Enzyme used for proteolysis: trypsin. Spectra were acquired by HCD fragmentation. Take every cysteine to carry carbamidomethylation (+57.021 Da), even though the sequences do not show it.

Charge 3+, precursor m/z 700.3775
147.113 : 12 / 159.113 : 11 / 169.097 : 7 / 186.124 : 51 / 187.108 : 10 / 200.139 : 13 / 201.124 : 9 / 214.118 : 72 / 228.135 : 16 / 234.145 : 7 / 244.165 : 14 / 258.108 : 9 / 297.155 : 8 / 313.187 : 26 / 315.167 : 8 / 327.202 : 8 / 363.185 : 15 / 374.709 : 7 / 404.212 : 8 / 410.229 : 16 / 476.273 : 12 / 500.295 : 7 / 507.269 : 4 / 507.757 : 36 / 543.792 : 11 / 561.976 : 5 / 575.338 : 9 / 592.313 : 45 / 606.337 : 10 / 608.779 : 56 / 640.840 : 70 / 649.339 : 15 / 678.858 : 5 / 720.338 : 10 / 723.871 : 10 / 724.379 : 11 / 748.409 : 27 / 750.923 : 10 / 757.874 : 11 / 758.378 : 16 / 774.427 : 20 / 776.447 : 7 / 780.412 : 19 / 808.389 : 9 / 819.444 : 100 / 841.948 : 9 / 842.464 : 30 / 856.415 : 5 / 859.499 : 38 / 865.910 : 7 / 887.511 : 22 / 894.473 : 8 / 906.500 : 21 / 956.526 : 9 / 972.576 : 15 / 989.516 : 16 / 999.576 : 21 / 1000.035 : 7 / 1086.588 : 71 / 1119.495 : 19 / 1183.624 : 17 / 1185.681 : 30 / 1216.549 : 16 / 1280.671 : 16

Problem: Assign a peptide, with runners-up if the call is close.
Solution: [+43.0058]-AVVAQHVAPPPGIVEIDSEK
Match confidence: firm, 98%

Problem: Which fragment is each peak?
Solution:
m/z 147.113: y1
m/z 363.185: y3
m/z 720.338: y6
m/z 989.516: y9
m/z 543.792: y10 2+
m/z 1183.624: y11
m/z 592.313: y11 2+
m/z 1280.671: y12
m/z 640.840: y12 2+
m/z 214.118: b2
m/z 313.187: b3
m/z 649.339: b6
m/z 748.409: b7
m/z 374.709: b7 2+
m/z 819.444: b8
m/z 410.229: b8 2+
m/z 186.124: a2
m/z 169.097: internal AP

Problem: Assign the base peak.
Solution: Identity of m/z 819.444: b8 - the first 8 residues (AVVAQHVA), charge 1+.

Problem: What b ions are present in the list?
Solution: b2, b3, b6, b7 and b8.

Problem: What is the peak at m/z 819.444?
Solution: The signal at m/z 819.444 is annotated b8: the first 8 residues (AVVAQHVA), charge 1+.

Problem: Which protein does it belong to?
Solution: AT-rich interactive domain-containing protein 2 (ARID2, Q68CP9), residues 503 to 522.